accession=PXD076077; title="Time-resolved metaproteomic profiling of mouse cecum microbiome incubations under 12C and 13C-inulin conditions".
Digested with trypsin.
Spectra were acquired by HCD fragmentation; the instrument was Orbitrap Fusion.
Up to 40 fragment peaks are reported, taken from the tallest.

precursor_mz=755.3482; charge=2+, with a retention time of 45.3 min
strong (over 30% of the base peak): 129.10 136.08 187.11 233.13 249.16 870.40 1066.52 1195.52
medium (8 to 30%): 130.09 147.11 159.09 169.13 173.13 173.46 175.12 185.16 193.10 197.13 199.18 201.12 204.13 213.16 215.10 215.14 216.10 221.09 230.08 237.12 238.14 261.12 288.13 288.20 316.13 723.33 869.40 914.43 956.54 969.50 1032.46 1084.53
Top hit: DVNDPVFSTEAMGK
ID confidence: 90%
Modifications: none
Formula: C64H100N16O24S
Calculated monoisotopic mass: 1508.6817 Da
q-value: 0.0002
Stretches of unproven order: D1-V2, N3-D4, P5-V6, S8-M12
Annotated peaks: y1 = 147.11, y2 = 204.13, y7 = 723.33, y8 = 870.40, y10 = 1066.52, b2 = 215.10, y1-H2O = 129.10, y1-NH3 = 130.09, a2 = 187.11